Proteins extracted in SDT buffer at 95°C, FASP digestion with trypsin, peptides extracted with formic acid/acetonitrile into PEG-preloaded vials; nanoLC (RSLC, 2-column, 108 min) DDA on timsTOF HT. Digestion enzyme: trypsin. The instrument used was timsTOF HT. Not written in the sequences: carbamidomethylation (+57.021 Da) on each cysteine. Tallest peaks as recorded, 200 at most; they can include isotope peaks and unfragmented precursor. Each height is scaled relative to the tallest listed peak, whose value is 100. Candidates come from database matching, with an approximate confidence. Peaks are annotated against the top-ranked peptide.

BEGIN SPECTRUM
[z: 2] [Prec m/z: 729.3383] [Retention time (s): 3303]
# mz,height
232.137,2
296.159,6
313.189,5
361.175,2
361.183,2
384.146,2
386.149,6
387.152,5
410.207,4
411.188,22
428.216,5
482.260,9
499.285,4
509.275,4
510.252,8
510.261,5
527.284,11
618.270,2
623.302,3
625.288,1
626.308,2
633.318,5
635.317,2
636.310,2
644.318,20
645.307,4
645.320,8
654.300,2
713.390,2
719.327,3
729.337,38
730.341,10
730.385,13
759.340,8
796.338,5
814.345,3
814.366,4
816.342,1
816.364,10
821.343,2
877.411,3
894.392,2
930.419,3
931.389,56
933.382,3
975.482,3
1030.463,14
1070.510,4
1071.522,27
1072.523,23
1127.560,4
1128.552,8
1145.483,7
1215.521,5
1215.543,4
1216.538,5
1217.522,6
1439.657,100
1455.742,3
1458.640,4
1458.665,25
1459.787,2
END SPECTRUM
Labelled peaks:
232.14,y2
296.16,b3-NH3
313.19,b3
361.18,y3
387.15,DVN(+0.98)G internal
410.21,b4-H2O
411.19,b4-NH3
428.22,b4
499.29,a5
509.28,b5-H2O
510.25,b5-NH3
527.28,b5
625.29,b6-NH3
626.31,y5-H2O
644.32,y5
645.32,y5 isotope
729.34,precursor 2+
759.34,y6
796.34,b8-H2O
814.37,b8
816.36,y7
894.39,b9-NH3
931.39,y8
1030.46,y9
1145.48,y10
Matches:
1. QLADVN(+0.98)GDPWEGR: confident
Mods: deamidation on N6 | Monoisotopic mass: 1456.6583 Da | Error: +2.6 ppm | Cleavages seen: 8 of 12 | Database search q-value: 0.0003 | Order not fixed by the main ion series: Q1-A3, P9-W10, G12-R13